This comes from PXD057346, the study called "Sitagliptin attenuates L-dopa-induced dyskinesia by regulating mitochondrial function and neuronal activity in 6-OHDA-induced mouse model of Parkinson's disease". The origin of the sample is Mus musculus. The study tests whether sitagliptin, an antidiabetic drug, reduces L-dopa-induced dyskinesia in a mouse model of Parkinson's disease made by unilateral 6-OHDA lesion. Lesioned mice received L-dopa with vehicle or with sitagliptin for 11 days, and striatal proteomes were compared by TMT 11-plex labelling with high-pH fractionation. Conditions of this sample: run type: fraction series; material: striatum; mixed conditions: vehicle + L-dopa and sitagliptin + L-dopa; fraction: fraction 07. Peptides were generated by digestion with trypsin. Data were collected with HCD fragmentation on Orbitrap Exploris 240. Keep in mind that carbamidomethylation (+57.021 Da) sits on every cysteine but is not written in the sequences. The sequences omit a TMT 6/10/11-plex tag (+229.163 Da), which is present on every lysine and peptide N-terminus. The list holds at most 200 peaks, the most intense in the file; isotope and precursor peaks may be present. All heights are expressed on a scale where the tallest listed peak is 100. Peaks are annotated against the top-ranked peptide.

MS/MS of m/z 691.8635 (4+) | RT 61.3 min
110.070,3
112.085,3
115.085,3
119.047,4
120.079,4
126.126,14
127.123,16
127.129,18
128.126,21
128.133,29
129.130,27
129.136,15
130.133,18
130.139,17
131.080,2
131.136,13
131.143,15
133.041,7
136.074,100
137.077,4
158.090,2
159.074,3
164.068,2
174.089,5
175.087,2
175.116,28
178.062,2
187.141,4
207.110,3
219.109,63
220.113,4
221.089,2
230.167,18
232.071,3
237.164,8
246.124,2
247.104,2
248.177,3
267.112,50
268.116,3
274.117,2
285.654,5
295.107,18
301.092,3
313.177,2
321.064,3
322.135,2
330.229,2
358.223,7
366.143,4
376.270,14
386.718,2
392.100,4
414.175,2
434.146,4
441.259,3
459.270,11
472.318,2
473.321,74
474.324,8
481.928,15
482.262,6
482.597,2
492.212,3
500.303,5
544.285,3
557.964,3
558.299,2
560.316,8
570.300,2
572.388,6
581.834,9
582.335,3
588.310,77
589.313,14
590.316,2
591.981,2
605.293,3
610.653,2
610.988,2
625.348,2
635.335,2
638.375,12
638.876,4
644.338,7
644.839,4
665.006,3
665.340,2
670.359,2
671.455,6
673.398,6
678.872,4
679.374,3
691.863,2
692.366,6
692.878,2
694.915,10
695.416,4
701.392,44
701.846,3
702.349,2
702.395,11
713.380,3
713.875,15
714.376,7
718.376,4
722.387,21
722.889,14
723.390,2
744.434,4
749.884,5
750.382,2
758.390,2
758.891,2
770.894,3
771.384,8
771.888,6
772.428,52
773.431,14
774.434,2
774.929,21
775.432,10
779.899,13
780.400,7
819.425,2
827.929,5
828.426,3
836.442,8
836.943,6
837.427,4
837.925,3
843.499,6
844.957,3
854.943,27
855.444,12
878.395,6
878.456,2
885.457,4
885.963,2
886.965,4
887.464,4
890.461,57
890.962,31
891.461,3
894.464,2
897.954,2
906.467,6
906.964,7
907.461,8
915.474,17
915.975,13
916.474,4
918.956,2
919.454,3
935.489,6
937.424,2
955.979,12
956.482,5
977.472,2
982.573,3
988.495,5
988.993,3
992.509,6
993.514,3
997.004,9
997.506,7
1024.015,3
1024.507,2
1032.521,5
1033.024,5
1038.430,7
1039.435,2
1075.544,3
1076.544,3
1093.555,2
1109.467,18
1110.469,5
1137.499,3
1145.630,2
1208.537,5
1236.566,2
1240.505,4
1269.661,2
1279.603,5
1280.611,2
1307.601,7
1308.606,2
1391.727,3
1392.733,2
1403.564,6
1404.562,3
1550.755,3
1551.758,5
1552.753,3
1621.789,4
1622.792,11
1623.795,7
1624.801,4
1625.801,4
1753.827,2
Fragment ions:
* 175.116 = y1 +R
* 625.348 = y4 +FFR
* 313.177 = y4 2+
* 678.872 = y9 2+
* 722.387 = y10 2+ +S
* 481.928 = y10 3+
* 779.899 = y11 2+ +D
* 836.442 = y12 2+ +L
* 557.964 = y12 3+
* 886.965 = y13 2+ +T
* 915.474 = y14 2+ +G
* 610.653 = y14 3+
* 997.004 = y15 2+ +Y
* 665.006 = y15 3+
* 1032.521 = y16 2+ +A
* 358.223 = b1 +Q
* 459.270 = b2 +T
* 588.310 = b3 +E
* 701.392 = b4 +I
* 772.428 = b5 +A
* 935.489 = b6 +Y
* 992.509 = b7 +G
* 1093.555 = b8 +T
* 158.090 = y1-NH3
* 670.359 = y9-NH3 2+
* 713.380 = y10-H2O 2+
* 713.875 = y10-NH3 2+
* 770.894 = y11-H2O 2+
* 771.384 = y11-NH3 2+
* 827.929 = y12-NH3 2+
* 878.456 = y13-NH3 2+
* 906.467 = y14-H2O 2+
* 906.964 = y14-NH3 2+
* 988.495 = y15-NH3 2+
* 1024.015 = y16-NH3 2+
* 441.259 = b2-H2O
* 570.300 = b3-H2O
* 1075.544 = b8-H2O
* 330.229 = a1
* 560.316 = a3
* 673.398 = a4
* 744.434 = a5
* 691.863 = parent 4+
* 131.080 = internal GT-CO
* 159.074 = internal GT
* 221.089 = internal YG
* 322.135 = internal YGT
* 112.085 = R-NH3 immonium
* 120.079 = F immonium
* 136.074 = Y immonium
* 230.167 = intact tag
* 126.126 = reporter ion
* 127.123 = reporter ion
* 127.129 = reporter ion
* 128.126 = reporter ion
* 128.133 = reporter ion
* 129.130 = reporter ion
* 129.136 = reporter ion
* 130.133 = reporter ion
* 130.139 = reporter ion
* 131.136 = reporter ion
* 131.143 = reporter ion
* 137.077 = Y immonium isotope
* 482.262 = y10 3+ isotope
* 482.597 = y10 3+ 2nd isotope
* 558.299 = y12 3+ isotope
* 589.313 = b3 isotope
* 590.316 = b3 2nd isotope
* 610.988 = y14 3+ isotope
* 665.340 = y15 3+ isotope
* 679.374 = y9 2+ isotope
* 702.395 = b4 isotope
* 714.376 = y10-NH3 2+ isotope
* 722.889 = y10 2+ isotope
* 723.390 = y10 2+ 2nd isotope
* 771.888 = y11-NH3 2+ isotope
* 773.431 = b5 isotope
* 774.434 = b5 2nd isotope
* 780.400 = y11 2+ isotope
* 828.426 = y12-NH3 2+ isotope
* 836.943 = y12 2+ isotope
* 887.464 = y13 2+ isotope
* 907.461 = y14-NH3 2+ isotope
* 915.975 = y14 2+ isotope
* 916.474 = y14 2+ 2nd isotope
* 988.993 = y15-NH3 2+ isotope
* 993.514 = b7 isotope
* 997.506 = y15 2+ isotope
* 1033.024 = y16 2+ isotope
* 1076.544 = b8-H2O isotope
Interpretation: QTEIAYGTLDSGSTKEFFRR
Confidence: very strong
Elemental formula: C117[13C]8H196N30[15N]2O38
Mass error: -12.6 ppm
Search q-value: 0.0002
Stretches of unproven order: G12-E16, F17-R19